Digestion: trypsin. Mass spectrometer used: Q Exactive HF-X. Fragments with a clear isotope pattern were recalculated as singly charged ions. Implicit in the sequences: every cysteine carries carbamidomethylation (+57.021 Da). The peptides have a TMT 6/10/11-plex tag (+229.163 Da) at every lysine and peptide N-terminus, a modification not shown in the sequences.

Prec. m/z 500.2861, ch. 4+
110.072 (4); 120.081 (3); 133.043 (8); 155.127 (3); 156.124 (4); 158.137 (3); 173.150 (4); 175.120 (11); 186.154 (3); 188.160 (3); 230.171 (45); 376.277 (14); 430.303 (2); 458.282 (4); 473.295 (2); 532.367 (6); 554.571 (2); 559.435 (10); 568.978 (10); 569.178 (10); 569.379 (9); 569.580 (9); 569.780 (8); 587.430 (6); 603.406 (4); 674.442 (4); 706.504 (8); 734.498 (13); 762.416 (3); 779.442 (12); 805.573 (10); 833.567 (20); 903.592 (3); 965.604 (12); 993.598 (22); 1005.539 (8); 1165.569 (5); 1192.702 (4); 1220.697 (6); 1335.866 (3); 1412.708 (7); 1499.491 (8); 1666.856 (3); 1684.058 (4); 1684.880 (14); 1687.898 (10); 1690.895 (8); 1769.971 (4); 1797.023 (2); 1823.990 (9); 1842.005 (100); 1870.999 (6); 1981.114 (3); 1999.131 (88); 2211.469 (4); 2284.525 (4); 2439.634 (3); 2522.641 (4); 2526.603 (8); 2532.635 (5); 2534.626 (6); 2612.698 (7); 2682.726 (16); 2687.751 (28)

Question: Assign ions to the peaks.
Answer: 175.120 y1 +R, 779.442 y4 +CSK, 1005.539 y6 +PE, 1165.569 y7 +C, 587.430 b1 +K, 734.498 b2 +F, 833.567 b3 +V, 993.598 b4 +C, 762.416 y4-NH3, 559.435 a1, 706.504 a2, 805.573 a3, 965.604 a4, 120.081 F immonium, 133.043 C(cam) immonium, 230.171 whole tag

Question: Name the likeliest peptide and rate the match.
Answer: KFVCPECSKR - 0.99